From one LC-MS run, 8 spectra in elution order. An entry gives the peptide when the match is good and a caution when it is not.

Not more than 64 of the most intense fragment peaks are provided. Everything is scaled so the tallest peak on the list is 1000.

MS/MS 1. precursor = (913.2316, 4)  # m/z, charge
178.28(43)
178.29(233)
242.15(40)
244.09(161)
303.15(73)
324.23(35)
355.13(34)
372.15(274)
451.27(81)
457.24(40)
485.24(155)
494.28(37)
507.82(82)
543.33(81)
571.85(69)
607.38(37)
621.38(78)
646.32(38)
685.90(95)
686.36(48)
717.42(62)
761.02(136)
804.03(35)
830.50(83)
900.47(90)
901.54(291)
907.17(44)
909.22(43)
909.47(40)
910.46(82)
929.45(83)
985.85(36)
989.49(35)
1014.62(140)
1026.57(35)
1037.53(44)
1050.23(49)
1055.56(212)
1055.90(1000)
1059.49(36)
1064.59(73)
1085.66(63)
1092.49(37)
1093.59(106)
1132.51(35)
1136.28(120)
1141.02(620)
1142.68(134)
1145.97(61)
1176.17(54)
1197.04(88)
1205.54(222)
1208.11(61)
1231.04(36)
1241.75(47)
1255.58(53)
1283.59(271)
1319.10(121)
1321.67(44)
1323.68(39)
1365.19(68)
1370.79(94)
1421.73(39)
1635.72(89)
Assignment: DQQIPLLISGGIGHSTTFLYSAIAQ(deam)HPHYNTIR [0.70] or another sequence or form [0.30]
Neutral mass: 3648.897 Da
Matched peaks:
178.28(43) "?"
178.29(233) "?"
242.15(40) "?"
244.09(161) "b(2)"
303.15(73) "?"
324.23(35) "IPL internal"
355.13(34) "b(3)-NH3"
372.15(274) "b(3)"
451.27(81) "?"
457.24(40) "a(4)"
485.24(155) "b(4)"
494.28(37) "?"
507.82(82) "?"
543.33(81) "?"
571.85(69) "?"
607.38(37) "?"
621.38(78) "?"
646.32(38) "?"
685.90(95) "?"
686.36(48) "?"
717.42(62) "?"
761.02(136) "?"
804.03(35) "?"
830.50(83) "?"
900.47(90) "y(7)"
901.54(291) "?"
907.17(44) "?"
909.22(43) "?"
909.47(40) "?"
910.46(82) "y(25)(3+)"
929.45(83) "?"
985.85(36) "y(27)(3+)"
989.49(35) "?"
1014.62(140) "?"
1026.57(35) "?"
1037.53(44) "y(8)"
1050.23(49) "?"
1055.56(212) "?"
1055.90(1000) "y(29)(3+)"
1059.49(36) "?"
1064.59(73) "?"
1085.66(63) "?"
1092.49(37) "?"
1093.59(106) "y(30)(3+)"
1132.51(35) "?"
1136.28(120) "y(31)(3+)"
1141.02(620) "?"
1142.68(134) "?"
1145.97(61) "?"
1176.17(54) "?"
1197.04(88) "?"
1205.54(222) "?"
1208.11(61) "y(21)(2+)"
1231.04(36) "?"
1241.75(47) "?"
1255.58(53) "?"
1283.59(271) "?"
1319.10(121) "?"
1321.67(44) "y(24)(2+)"
1323.68(39) "?"
1365.19(68) "y(25)(2+)"
1370.79(94) "?"
1421.73(39) "y(12)"
1635.72(89) "?"

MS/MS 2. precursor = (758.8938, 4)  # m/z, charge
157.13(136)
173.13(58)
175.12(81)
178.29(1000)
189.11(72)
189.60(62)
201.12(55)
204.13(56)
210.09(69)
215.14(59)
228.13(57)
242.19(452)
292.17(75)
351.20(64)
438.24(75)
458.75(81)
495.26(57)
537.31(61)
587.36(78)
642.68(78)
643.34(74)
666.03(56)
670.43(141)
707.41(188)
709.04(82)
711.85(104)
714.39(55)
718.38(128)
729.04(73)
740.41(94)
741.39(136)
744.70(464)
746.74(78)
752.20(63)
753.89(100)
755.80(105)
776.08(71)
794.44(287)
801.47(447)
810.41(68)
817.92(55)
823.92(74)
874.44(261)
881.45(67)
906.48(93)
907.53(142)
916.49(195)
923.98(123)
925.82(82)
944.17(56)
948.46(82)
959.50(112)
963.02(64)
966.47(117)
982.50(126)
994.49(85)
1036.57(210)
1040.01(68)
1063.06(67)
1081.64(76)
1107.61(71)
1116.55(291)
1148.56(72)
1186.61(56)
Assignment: RILLSSMPGC(cam)AVTE(me)VE(me)IDGVLHEYSTK [0.30] or another sequence or form [0.70]
Neutral mass: 3031.546 Da
Matched peaks:
157.13(136) "?"
173.13(58) "?"
175.12(81) "?"
178.29(1000) "?"
189.11(72) "?"
189.60(62) "?"
201.12(55) "?"
204.13(56) "?"
210.09(69) "?"
215.14(59) "?"
228.13(57) "?"
242.19(452) "?"
292.17(75) "?"
351.20(64) "?"
438.24(75) "?"
458.75(81) "?"
495.26(57) "?"
537.31(61) "?"
587.36(78) "?"
642.68(78) "?"
643.34(74) "b(12)(2+)"
666.03(56) "?"
670.43(141) "b(6)"
707.41(188) "?"
709.04(82) "?"
711.85(104) "?"
714.39(55) "?"
718.38(128) "?"
729.04(73) "?"
740.41(94) "?"
741.39(136) "?"
744.70(464) "y(20)(3+)"
746.74(78) "?"
752.20(63) "?"
753.89(100) "?"
755.80(105) "?"
776.08(71) "?"
794.44(287) "?"
801.47(447) "b(7)"
810.41(68) "?"
817.92(55) "?"
823.92(74) "y(14)(2+)"
874.44(261) "y(15)(2+)"
881.45(67) "?"
906.48(93) "?"
907.53(142) "?"
916.49(195) "?"
923.98(123) "y(16)(2+)"
925.82(82) "?"
944.17(56) "?"
948.46(82) "?"
959.50(112) "y(17)(2+)"
963.02(64) "?"
966.47(117) "?"
982.50(126) "?"
994.49(85) "?"
1036.57(210) "?"
1040.01(68) "?"
1063.06(67) "?"
1081.64(76) "?"
1107.61(71) "?"
1116.55(291) "y(20)(2+)"
1148.56(72) "y(10)"
1186.61(56) "b(11)"

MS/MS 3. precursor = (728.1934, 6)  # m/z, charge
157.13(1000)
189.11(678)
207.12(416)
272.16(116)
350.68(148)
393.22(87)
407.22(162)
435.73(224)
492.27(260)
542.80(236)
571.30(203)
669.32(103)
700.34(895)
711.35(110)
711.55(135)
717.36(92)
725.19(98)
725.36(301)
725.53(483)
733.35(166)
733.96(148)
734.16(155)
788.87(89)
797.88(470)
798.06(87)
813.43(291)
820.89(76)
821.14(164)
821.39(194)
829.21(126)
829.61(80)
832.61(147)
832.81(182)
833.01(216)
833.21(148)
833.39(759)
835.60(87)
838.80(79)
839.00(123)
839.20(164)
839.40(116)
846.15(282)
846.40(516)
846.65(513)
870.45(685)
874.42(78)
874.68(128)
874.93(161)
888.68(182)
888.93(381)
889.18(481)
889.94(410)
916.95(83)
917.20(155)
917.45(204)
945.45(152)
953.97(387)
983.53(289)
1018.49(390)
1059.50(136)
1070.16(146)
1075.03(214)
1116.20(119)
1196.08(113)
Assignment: none found
Neutral mass: 4363.117 Da

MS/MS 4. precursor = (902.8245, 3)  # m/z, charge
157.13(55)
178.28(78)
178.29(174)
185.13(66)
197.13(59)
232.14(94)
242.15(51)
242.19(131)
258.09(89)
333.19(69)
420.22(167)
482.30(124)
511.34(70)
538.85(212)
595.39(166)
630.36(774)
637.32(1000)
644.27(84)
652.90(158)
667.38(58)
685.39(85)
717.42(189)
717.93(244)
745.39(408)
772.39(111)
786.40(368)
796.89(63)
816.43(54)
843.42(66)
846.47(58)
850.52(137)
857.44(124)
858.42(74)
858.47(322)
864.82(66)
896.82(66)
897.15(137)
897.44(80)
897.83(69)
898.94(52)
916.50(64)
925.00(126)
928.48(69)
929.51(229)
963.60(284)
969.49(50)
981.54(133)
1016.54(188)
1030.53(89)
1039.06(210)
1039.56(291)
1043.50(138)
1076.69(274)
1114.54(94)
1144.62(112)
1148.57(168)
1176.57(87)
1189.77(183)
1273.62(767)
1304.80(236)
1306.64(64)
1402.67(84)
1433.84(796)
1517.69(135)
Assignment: GIAIRPE(me)VLLLDEPC(cam)SALDPISTGR [0.85] or another sequence or form [0.15]
PTMs: methylation on E7 and carbamidomethylation on C15 | Calculated monoisotopic mass: 2705.4422 Da | Share of listed intensity explained: 77% | Protein's organism: Escherichia coli | Neutral mass: 2705.452 Da
Matched peaks:
157.13(55) "IA-CO internal"
178.28(78) "?"
178.29(174) "?"
185.13(66) "IA internal"
197.13(59) "?"
232.14(94) "y(2)"
242.15(51) "b(3)"
242.19(131) "?"
258.09(89) "PC(cam) internal"
333.19(69) "y(3)"
420.22(167) "y(4)"
482.30(124) "b(9)(2+)"
511.34(70) "b(5)"
538.85(212) "b(10)(2+)"
595.39(166) "b(11)(2+)"
630.36(774) "y(6)"
637.32(1000) "y(12)(2+)"
644.27(84) "PC(cam)SALD internal"
652.90(158) "b(12)(2+)"
667.38(58) "?"
685.39(85) "?"
717.42(189) "b(13)(2+)"
717.93(244) "b(13)(2+) 13C"
745.39(408) "y(7)"
772.39(111) "?"
786.40(368) "?"
796.89(63) "?"
816.43(54) "?"
843.42(66) "?"
846.47(58) "?"
850.52(137) "b(8)"
857.44(124) "?"
858.42(74) "?"
858.47(322) "y(8)"
864.82(66) "?"
896.82(66) "prec-H2O(3+)"
897.15(137) "prec-NH3(3+)"
897.44(80) "?"
897.83(69) "?"
898.94(52) "?"
916.50(64) "?"
925.00(126) "b(17)(2+)"
928.48(69) "?"
929.51(229) "y(9)"
963.60(284) "b(9)"
969.49(50) "?"
981.54(133) "b(18)(2+)"
1016.54(188) "y(10)"
1030.53(89) "?"
1039.06(210) "b(19)(2+)"
1039.56(291) "b(19)(2+) 13C"
1043.50(138) "?"
1076.69(274) "b(10)"
1114.54(94) "?"
1144.62(112) "?"
1148.57(168) "?"
1176.57(87) "y(11)"
1189.77(183) "b(11)"
1273.62(767) "y(12)"
1304.80(236) "b(12)"
1306.64(64) "?"
1402.67(84) "y(13)"
1433.84(796) "b(13)"
1517.69(135) "y(14)"

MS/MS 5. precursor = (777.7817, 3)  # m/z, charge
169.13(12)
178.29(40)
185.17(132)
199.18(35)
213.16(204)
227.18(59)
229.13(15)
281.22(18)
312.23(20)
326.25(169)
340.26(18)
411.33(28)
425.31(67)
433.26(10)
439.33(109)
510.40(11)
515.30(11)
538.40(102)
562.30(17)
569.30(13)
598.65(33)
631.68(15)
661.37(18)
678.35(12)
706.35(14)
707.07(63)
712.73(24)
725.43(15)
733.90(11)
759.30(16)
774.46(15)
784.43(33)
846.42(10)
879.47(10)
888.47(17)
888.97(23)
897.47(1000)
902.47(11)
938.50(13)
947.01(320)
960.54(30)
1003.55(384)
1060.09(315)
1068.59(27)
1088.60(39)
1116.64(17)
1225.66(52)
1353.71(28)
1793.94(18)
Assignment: VLIIVPETLQHQWLVEMLR(me) [0.50] or VLIIVPETLQHQWLVE(me)MLR [0.35] or another sequence or form [0.15]
Localization is not certain.
Protein's organism: Escherichia coli | Neutral mass: 2330.323 Da
Matched peaks (best match):
169.13(12) "?"
178.29(40) "?"
185.17(132) "a(2)"
199.18(35) "LI-CO internal"
213.16(204) "b(2)"
227.18(59) "LI internal"
229.13(15) "?"
281.22(18) "?"
312.23(20) "?"
326.25(169) "b(3)"
340.26(18) "LII internal"
411.33(28) "a(4)"
425.31(67) "?"
433.26(10) "y(3)"
439.33(109) "b(4)"
510.40(11) "a(5)"
515.30(11) "?"
538.40(102) "b(5)"
562.30(17) "y(4)"
569.30(13) "PETLQ internal"
598.65(33) "?"
631.68(15) "?"
661.37(18) "y(5)"
678.35(12) "?"
706.35(14) "PETLQH internal"
707.07(63) "y(17)(3+)"
712.73(24) "?"
725.43(15) "?"
733.90(11) "y(11)(2+)"
759.30(16) "?"
774.46(15) "y(6)"
784.43(33) "y(12)(2+)"
846.42(10) "?"
879.47(10) "?"
888.47(17) "y(14)-H2O(2+)"
888.97(23) "y(14)-NH3(2+)"
897.47(1000) "y(14)(2+)"
902.47(11) "?"
938.50(13) "y(15)-NH3(2+)"
947.01(320) "y(15)(2+)"
960.54(30) "y(7)"
1003.55(384) "y(16)(2+)"
1060.09(315) "y(17)(2+)"
1068.59(27) "?"
1088.60(39) "y(8)"
1116.64(17) "y(18)(2+)"
1225.66(52) "y(9)"
1353.71(28) "y(10)"
1793.94(18) "y(14)"

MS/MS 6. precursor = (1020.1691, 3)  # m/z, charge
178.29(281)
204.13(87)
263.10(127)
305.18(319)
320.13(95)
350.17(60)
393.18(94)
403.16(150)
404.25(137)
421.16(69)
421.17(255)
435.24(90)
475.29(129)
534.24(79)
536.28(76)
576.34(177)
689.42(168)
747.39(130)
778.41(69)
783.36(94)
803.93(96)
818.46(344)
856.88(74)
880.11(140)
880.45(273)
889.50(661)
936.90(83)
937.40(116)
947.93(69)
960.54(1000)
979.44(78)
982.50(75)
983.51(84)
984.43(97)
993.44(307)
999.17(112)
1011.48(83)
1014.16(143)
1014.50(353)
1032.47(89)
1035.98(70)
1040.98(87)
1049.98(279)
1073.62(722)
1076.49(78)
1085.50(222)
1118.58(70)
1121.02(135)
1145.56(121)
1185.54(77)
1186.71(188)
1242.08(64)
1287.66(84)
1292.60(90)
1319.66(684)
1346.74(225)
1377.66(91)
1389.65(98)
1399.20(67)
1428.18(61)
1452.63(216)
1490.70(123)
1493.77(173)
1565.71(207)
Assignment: FDGTPW(diox)STDKDGIIM(ox)C(cam)LLAAEITAVTGK [0.85] or another sequence or form [0.15]
PTMs: dioxidation on W6, oxidation on M15 and carbamidomethylation on C16 | Calculated monoisotopic mass: 3057.4675 Da | Share of listed intensity explained: 82% | Protein's organism: Escherichia coli | Neutral mass: 3057.485 Da
Matched peaks:
178.29(281) "?"
204.13(87) "y(2)"
263.10(127) "b(2)"
305.18(319) "y(3)"
320.13(95) "b(3)"
350.17(60) "?"
393.18(94) "a(4)"
403.16(150) "b(4)-H2O"
404.25(137) "y(4)"
421.16(69) "IM(ox)C(cam) internal"
421.17(255) "b(4)"
435.24(90) "?"
475.29(129) "y(5)"
534.24(79) "IIM(ox)C(cam) internal"
536.28(76) "?"
576.34(177) "y(6)"
689.42(168) "y(7)"
747.39(130) "y(14)(2+)"
778.41(69) "?"
783.36(94) "b(14)(2+)"
803.93(96) "y(15)(2+)"
818.46(344) "y(8)"
856.88(74) "b(15)(2+)"
880.11(140) "?"
880.45(273) "?"
889.50(661) "y(9)"
936.90(83) "b(16)(2+)"
937.40(116) "b(16)(2+) 13C"
947.93(69) "?"
960.54(1000) "y(10)"
979.44(78) "?"
982.50(75) "?"
983.51(84) "?"
984.43(97) "b(17)-H2O(2+)"
993.44(307) "b(17)(2+)"
999.17(112) "?"
1011.48(83) "?"
1014.16(143) "prec-H2O(3+)"
1014.50(353) "prec-NH3(3+)"
1032.47(89) "?"
1035.98(70) "?"
1040.98(87) "b(18)-H2O(2+)"
1049.98(279) "b(18)(2+)"
1073.62(722) "y(11)"
1076.49(78) "b(19)-H2O(2+)"
1085.50(222) "b(19)(2+)"
1118.58(70) "y(21)(2+)"
1121.02(135) "b(20)(2+)"
1145.56(121) "?"
1185.54(77) "b(21)(2+)"
1186.71(188) "y(12)"
1242.08(64) "b(22)(2+)"
1287.66(84) "y(24)-CH4SO(2+)"
1292.60(90) "b(23)(2+)"
1319.66(684) "y(24)(2+)"
1346.74(225) "y(13)"
1377.66(91) "b(25)(2+)"
1389.65(98) "?"
1399.20(67) "?"
1428.18(61) "b(26)(2+)"
1452.63(216) "b(13)"
1490.70(123) "?"
1493.77(173) "y(14)"
1565.71(207) "b(14)"

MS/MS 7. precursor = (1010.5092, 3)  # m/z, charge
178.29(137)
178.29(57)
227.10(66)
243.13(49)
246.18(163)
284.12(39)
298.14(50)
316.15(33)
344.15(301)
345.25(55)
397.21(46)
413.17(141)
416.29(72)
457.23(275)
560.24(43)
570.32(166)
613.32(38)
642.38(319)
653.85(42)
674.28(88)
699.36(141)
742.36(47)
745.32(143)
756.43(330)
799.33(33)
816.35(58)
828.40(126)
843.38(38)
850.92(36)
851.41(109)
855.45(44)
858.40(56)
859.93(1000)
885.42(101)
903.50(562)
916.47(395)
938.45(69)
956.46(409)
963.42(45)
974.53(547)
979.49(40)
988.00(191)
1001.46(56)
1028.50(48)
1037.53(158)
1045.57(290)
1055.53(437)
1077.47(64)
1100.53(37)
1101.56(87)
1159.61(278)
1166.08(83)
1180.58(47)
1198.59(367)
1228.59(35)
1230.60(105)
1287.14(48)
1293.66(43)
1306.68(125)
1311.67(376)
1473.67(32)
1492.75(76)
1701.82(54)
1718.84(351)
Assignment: DDLLLEEGAVE(me)LPEGEFNAAFNPEAVVK [0.90]
PTMs: methylation on E11 | Calculated monoisotopic mass: 3028.4917 Da | Share of listed intensity explained: 90% | Protein's organism: Escherichia coli | Neutral mass: 3028.506 Da
Matched peaks:
178.29(137) "?"
178.29(57) "?"
227.10(66) "PE internal"
243.13(49) "LE internal"
246.18(163) "y(2)"
284.12(39) "PEG internal"
298.14(50) "PEA internal"
316.15(33) "a(3)"
344.15(301) "b(3)"
345.25(55) "y(3)"
397.21(46) "LPEG internal"
413.17(141) "PEGE internal"
416.29(72) "y(4)"
457.23(275) "b(4)"
560.24(43) "PEGEF internal"
570.32(166) "b(5)"
613.32(38) "?"
642.38(319) "y(6)"
653.85(42) "y(12)(2+)"
674.28(88) "PEGEFN internal"
699.36(141) "b(6)"
742.36(47) "?"
745.32(143) "?"
756.43(330) "y(7)"
799.33(33) "?"
816.35(58) "?"
828.40(126) "b(7)"
843.38(38) "?"
850.92(36) "y(16)-H2O(2+)"
851.41(109) "y(16)-NH3(2+)"
855.45(44) "?"
858.40(56) "?"
859.93(1000) "y(16)(2+)"
885.42(101) "b(8)"
903.50(562) "y(8)"
916.47(395) "y(17)(2+)"
938.45(69) "b(9)-H2O"
956.46(409) "b(9)"
963.42(45) "?"
974.53(547) "y(9)"
979.49(40) "y(18)-NH3(2+)"
988.00(191) "y(18)(2+)"
1001.46(56) "?"
1028.50(48) "?"
1037.53(158) "y(19)(2+)"
1045.57(290) "y(10)"
1055.53(437) "b(10)"
1077.47(64) "?"
1100.53(37) "?"
1101.56(87) "y(21)(2+)"
1159.61(278) "y(11)"
1166.08(83) "y(22)(2+)"
1180.58(47) "b(11)-H2O"
1198.59(367) "b(11)"
1228.59(35) "?"
1230.60(105) "y(23)(2+)"
1287.14(48) "y(24)(2+)"
1293.66(43) "b(12)-H2O"
1306.68(125) "y(12)"
1311.67(376) "b(12)"
1473.67(32) "?"
1492.75(76) "y(14)"
1701.82(54) "y(16)-NH3"
1718.84(351) "y(16)"

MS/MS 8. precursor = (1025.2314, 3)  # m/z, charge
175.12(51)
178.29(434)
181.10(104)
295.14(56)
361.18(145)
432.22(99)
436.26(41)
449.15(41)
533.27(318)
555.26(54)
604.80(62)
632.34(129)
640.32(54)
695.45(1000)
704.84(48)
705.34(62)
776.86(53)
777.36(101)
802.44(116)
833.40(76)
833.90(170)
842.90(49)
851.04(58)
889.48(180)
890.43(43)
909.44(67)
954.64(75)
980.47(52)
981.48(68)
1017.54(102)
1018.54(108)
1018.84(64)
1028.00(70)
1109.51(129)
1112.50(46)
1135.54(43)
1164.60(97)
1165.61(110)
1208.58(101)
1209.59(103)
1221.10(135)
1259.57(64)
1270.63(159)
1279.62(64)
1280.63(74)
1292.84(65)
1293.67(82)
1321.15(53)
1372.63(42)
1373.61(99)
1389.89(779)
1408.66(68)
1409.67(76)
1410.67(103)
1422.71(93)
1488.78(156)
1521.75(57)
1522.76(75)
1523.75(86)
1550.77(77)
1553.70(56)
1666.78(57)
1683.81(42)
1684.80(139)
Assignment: IFSGSYAEN(deam)AAFNPTLPPLQGALILLNLK [0.50] or another sequence or form [0.50]
Neutral mass: 3072.672 Da
Matched peaks:
175.12(51) "?"
178.29(434) "?"
181.10(104) "?"
295.14(56) "?"
361.18(145) "?"
432.22(99) "?"
436.26(41) "PPLQ internal"
449.15(41) "?"
533.27(318) "?"
555.26(54) "?"
604.80(62) "?"
632.34(129) "?"
640.32(54) "?"
695.45(1000) "y(13)(2+)"
704.84(48) "?"
705.34(62) "?"
776.86(53) "?"
777.36(101) "?"
802.44(116) "?"
833.40(76) "?"
833.90(170) "?"
842.90(49) "?"
851.04(58) "y(16)(2+)"
889.48(180) "?"
890.43(43) "?"
909.44(67) "?"
954.64(75) "y(9)"
980.47(52) "?"
981.48(68) "?"
1017.54(102) "?"
1018.54(108) "?"
1018.84(64) "?"
1028.00(70) "?"
1109.51(129) "?"
1112.50(46) "b(11)"
1135.54(43) "?"
1164.60(97) "?"
1165.61(110) "?"
1208.58(101) "?"
1209.59(103) "?"
1221.10(135) "?"
1259.57(64) "b(12)"
1270.63(159) "?"
1279.62(64) "?"
1280.63(74) "?"
1292.84(65) "y(12)"
1293.67(82) "?"
1321.15(53) "?"
1372.63(42) "?"
1373.61(99) "b(13)"
1389.89(779) "y(13)"
1408.66(68) "?"
1409.67(76) "?"
1410.67(103) "?"
1422.71(93) "?"
1488.78(156) "?"
1521.75(57) "?"
1522.76(75) "?"
1523.75(86) "?"
1550.77(77) "?"
1553.70(56) "b(15)-H2O"
1666.78(57) "b(16)-H2O"
1683.81(42) "?"
1684.80(139) "b(16)"

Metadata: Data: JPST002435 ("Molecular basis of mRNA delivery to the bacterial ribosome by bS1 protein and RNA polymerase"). The sample comes from Escherichia coli. Recorded for this sample: fraction: peptide SEC fraction 6. The proteins underwent trypsin digestion. Fragmentation by HCD; spectra measured on Orbitrap Fusion Lumos.